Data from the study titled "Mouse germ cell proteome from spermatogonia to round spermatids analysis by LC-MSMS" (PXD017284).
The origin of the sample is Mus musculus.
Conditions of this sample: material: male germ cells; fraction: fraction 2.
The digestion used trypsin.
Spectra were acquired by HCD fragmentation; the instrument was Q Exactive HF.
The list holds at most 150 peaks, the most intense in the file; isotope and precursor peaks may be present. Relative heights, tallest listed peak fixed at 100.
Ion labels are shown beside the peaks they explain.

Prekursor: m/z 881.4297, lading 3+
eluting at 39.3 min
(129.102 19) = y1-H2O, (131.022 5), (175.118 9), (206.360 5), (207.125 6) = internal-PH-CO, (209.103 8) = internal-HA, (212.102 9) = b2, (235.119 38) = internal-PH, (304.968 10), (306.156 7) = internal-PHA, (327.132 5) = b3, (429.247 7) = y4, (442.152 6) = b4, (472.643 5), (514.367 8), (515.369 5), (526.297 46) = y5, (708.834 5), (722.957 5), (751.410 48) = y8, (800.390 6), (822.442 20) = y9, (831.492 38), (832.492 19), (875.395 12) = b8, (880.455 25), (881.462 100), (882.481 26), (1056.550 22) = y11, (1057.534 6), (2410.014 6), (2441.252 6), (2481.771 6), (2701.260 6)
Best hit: PNDDTFGKPSTPTEVPHAPGAPPQGK [0.90]
Share of listed intensity explained: 45%; Cleavages seen: 9 of 25; Precursor neutral mass: 2641.267 Da; Order not fixed by the main ion series: P1-N2, T5-K8, P9-V15, P16-H17, P19-A21, P23-K26